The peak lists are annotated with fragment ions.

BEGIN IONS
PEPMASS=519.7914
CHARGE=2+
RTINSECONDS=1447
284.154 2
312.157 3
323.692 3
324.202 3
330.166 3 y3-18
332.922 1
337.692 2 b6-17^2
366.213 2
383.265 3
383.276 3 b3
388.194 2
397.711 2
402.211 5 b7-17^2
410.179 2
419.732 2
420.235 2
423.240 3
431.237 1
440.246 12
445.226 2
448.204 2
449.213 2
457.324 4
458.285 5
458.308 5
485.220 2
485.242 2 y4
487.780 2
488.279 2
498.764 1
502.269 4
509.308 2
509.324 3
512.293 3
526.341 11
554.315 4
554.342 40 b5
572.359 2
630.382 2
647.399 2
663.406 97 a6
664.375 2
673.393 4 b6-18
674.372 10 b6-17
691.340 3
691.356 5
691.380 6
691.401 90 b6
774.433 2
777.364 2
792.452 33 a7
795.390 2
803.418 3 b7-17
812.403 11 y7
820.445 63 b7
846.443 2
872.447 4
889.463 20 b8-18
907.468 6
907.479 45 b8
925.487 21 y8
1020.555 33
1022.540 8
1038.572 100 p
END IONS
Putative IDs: {"LIRGNHESL": "firm, 99%"}
Modifications: none
Elemental formula: C44H75N15O14
Calculated mass: 1037.5618 Da
Explained intensity: 76%
Order not fixed by the main ion series: G4-N5

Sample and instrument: Source organism: Arabidopsis thaliana. The digest was prepared with chymotrypsin.